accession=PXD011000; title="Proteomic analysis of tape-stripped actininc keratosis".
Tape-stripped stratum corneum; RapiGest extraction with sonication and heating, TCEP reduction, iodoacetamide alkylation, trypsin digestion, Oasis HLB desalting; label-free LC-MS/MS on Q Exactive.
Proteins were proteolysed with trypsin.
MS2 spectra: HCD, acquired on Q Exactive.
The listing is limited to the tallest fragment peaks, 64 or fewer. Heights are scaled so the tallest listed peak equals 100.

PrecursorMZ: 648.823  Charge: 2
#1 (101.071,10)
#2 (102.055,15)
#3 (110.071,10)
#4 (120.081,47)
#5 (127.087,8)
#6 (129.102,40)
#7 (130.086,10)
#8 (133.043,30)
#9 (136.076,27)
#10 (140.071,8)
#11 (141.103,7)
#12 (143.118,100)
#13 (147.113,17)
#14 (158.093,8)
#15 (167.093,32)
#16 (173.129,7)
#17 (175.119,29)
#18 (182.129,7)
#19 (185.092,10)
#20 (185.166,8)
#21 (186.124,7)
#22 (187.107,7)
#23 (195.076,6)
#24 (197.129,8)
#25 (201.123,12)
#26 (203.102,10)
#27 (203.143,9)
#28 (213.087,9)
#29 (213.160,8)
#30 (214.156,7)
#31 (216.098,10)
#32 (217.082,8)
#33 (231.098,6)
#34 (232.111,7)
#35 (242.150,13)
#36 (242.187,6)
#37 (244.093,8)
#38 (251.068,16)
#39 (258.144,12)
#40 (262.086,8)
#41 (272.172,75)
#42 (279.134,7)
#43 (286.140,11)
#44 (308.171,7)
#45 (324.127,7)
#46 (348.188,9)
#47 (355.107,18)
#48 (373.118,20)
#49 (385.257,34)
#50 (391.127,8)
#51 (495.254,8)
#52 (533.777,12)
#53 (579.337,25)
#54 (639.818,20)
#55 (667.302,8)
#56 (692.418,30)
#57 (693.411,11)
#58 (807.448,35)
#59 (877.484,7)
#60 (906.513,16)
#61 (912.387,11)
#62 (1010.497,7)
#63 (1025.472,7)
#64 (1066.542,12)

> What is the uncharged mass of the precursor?
Subtract 1.00728 from the m/z and multiply the result by 2: 1295.631 Da.

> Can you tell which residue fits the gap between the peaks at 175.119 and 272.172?
That is a gap of 97.053, so it matches proline (P) (residue mass 97.053).

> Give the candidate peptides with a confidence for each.
ETC(cam)VDLH(cam)LPR, 90%

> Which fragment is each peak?
a1: 102.055
H immonium: 110.071
C(cam) immonium: 133.043
y1-17: 158.093
y1: 175.119
a2: 203.102
b2-18: 213.087
b2: 231.098
y2: 272.172
b3-18: 373.118
y3: 385.257
b3: 391.127
y8^2: 533.777
y4: 579.337
precursor-18^2: 639.818
y5: 692.418
y6: 807.448
y7: 906.513
b7: 912.387
b8: 1025.472
y8: 1066.542